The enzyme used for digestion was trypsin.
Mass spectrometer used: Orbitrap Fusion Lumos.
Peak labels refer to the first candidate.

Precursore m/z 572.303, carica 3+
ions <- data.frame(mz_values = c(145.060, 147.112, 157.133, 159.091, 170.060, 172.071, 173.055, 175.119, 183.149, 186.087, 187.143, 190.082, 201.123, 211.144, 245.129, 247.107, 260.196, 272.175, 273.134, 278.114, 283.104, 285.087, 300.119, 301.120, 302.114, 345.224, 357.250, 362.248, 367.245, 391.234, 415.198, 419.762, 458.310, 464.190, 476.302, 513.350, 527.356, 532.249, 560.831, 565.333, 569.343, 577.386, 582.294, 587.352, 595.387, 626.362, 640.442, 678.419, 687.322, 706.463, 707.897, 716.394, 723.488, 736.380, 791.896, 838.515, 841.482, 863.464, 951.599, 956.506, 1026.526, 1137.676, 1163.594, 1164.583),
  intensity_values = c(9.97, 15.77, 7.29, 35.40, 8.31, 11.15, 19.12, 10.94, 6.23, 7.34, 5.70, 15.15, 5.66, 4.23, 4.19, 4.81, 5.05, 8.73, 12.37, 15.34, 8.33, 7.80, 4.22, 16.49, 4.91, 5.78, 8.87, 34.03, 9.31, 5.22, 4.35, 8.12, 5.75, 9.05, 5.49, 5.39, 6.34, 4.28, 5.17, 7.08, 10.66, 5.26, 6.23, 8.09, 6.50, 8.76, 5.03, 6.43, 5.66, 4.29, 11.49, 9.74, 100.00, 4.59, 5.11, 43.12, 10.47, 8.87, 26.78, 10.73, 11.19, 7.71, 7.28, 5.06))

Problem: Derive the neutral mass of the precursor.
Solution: With 1.00728 as the proton mass, (m/z − 1.00728) × 3 = 1713.887 Da.

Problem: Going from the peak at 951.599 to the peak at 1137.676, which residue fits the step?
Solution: Gap of 186.077 observed, consistent with residue mass 186.079 for tryptophan (W).

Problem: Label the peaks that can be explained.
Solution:
147.112	y1
260.196	y2
357.250	y3
513.350	y4
723.488	y6
362.248	y6++
838.515	y7
419.762	y7++
951.599	y8
476.302	y8++
1137.676	y9
569.343	y9++
626.362	y10++
707.897	y11++
173.055	b2
706.463	y6-NH3
560.831	y9-NH3++
283.104	b3-H2O
145.060	a2
183.149	int. PL-CO
186.087	int. GQ
211.144	int. PL
278.114	int. YN
367.245	int. PLR
415.198	int. WLD
464.190	int. YNW
577.386	int. PLRPI
159.091	imm. W

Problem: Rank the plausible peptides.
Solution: DGQYNWLDPLRPIK
Posterior probability: 99%

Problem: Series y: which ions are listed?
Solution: y1, y2, y3, y4, y6, y7, y8, y9, y10 and y11.

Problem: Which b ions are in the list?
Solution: b2.

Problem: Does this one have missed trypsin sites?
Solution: The peptide contains none.

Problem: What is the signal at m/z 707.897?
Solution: Assignment for m/z 707.897: y11++, i.e. the last 11 residues (YNWLDPLRPIK), charge 2+.